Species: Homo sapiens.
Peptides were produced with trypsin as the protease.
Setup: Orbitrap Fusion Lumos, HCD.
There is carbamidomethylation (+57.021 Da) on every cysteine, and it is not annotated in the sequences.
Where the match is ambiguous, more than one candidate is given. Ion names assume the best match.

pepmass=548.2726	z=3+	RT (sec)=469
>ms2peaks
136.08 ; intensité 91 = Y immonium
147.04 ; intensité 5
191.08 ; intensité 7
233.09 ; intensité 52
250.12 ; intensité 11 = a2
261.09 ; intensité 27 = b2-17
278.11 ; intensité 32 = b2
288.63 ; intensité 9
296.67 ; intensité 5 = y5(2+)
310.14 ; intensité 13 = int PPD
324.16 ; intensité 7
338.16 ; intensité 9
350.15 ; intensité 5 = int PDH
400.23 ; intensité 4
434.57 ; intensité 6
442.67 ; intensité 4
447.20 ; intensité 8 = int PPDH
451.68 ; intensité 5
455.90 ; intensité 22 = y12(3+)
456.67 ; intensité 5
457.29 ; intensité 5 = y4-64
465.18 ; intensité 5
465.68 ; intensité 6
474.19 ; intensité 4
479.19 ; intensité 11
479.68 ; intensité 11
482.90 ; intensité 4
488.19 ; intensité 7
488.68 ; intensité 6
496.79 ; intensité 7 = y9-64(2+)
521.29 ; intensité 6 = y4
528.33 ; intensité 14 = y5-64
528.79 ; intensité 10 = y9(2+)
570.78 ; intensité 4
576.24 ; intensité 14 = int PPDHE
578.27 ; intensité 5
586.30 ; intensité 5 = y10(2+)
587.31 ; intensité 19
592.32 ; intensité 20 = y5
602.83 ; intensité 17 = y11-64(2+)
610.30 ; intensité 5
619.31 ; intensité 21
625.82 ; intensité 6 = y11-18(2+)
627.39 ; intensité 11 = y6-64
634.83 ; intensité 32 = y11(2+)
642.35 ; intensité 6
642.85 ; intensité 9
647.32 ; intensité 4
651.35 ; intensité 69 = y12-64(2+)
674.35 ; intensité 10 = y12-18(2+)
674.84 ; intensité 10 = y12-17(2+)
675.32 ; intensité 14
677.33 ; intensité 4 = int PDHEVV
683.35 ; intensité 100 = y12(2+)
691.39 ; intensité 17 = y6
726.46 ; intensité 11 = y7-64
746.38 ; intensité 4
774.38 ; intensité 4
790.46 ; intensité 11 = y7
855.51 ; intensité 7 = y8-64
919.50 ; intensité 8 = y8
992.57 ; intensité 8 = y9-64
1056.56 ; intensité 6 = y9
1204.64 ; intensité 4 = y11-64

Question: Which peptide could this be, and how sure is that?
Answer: YNPPDHEVVAM[+15.9949]ARK (0.99)